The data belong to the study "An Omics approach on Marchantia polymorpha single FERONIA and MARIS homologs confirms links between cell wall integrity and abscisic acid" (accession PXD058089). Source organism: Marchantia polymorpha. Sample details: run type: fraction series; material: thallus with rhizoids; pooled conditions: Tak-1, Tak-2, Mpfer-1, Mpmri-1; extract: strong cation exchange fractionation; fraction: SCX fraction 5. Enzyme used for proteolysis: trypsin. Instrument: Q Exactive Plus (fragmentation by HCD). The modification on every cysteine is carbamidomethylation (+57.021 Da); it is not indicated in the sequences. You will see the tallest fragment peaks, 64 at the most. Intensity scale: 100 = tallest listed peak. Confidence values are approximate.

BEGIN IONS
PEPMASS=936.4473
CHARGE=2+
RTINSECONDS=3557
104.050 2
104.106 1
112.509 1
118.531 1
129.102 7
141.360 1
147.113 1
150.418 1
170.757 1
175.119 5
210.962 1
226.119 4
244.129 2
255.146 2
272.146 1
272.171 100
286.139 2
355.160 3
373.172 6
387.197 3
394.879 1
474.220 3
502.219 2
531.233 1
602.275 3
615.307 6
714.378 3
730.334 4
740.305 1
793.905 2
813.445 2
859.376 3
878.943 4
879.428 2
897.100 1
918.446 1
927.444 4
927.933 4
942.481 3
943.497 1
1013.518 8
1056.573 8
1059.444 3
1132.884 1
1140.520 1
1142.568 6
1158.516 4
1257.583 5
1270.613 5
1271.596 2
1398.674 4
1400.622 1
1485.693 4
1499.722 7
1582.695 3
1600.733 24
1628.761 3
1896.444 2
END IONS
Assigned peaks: {"y2": 272.171, "b15": 1600.733, "y9": 1013.518, "y14": 1499.722, "y10": 1142.568, "b3": 373.172, "y5": 615.307, "b12": 1257.583, "y11": 1270.613, "y1": 175.119, "parent-H2O^2": 927.444, "parent-NH3^2": 927.933, "b2-H2O": 226.119, "y16^2": 878.943, "b7": 730.334, "y13": 1398.674, "b14": 1485.693, "b11": 1158.516, "b3-H2O": 355.160, "b4": 474.220, "y6": 714.378, "b10": 1059.444, "y3": 387.197, "b8": 859.376, "b6": 602.275, "y8": 942.481, "b15-H2O": 1582.695, "y15": 1628.761, "b2": 244.129, "y7": 813.445, "y4": 502.219, "y2-NH3": 255.146, "b5": 531.233, "b11-H2O": 1140.520}
Match: DKETGAQEAEVVLDDPR
Conf.: very likely
Modifications: none
Precursor mass error: -5.8 ppm
Bonds covered: 16 of 16
Protein's organism: Marchantia polymorpha
Precursor neutral mass: 1870.880 Da
Residues the ladder does not order: none